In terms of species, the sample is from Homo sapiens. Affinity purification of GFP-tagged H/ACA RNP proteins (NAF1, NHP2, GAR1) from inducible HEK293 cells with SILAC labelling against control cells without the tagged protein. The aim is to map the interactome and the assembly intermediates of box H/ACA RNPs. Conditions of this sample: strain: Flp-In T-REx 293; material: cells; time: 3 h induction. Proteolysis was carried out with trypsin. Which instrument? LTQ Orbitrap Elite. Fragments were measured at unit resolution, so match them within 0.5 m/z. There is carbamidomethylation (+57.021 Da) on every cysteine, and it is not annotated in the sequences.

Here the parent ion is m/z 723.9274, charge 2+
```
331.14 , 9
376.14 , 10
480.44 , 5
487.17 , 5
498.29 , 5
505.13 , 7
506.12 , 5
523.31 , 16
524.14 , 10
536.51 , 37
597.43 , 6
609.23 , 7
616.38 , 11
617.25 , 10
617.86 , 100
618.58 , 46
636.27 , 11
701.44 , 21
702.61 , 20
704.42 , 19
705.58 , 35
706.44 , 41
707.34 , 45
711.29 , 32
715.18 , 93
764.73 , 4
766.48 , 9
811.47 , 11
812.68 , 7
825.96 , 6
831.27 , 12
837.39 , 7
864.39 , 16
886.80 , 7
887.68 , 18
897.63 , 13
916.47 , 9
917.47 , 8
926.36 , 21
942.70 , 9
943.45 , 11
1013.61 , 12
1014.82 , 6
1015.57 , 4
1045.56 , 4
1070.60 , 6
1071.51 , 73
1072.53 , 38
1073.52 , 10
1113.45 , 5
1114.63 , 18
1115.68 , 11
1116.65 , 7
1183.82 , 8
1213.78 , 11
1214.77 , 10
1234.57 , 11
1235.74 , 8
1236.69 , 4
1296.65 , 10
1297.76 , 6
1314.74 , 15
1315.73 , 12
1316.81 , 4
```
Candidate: K(+4)TVTAMDVVYALK(+4) (near certain)
PTMs: a SILAC label on K1 and a SILAC label on K13
Elemental formula: C65H103[2H]8N15O19S
Intensity explained: 24%
Bond coverage: 10 of 12
From protein: Histone H4 (H4C1, P62805)
Position in protein: 80-92
Taxon: Homo sapiens
Precursor neutral mass: 1445.840 Da
Order not shown by the fragments: D7-V8, Y10-A11
Fragment matches: y4-H2O+ 480.44, b5-H2O+ 487.17, y4+ 498.29, y5+ 597.43, b6+ 636.27, precursor-H2O++ 715.18, y7+ 811.47, y8+ 942.70, y9+ 1013.61, y10+ 1114.63, y10+ isotope 1115.68, b11+ 1183.82, y11+ 1213.78, y11+ isotope 1214.77, b12+ 1296.65, y12+ 1314.74, y12+ isotope 1315.73